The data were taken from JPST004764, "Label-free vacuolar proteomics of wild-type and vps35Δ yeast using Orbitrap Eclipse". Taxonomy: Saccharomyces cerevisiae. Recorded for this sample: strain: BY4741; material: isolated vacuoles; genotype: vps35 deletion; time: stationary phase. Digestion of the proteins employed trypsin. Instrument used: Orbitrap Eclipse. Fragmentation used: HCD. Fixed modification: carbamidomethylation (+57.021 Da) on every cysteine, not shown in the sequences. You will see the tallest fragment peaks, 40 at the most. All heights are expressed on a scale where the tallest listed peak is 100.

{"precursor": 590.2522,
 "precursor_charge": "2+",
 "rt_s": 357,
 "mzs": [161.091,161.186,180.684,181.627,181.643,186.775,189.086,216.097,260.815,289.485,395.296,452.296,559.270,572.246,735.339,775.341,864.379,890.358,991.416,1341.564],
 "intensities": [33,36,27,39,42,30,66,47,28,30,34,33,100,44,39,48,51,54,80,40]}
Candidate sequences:
1. TSTDTDPDEAK | probable
Theoretical neutral mass: 1178.4939 Da
Source protein: Protein kinase C-like 1 (PKC1, P24583)
Residues: 465-475
Species: Saccharomyces cerevisiae
Precursor neutral mass: 1178.490 Da
Peak identities: 559.270 (y5); 991.416 (y9); 189.086 (b2); 890.358 (y8); 775.341 (y7); 161.091 (a2)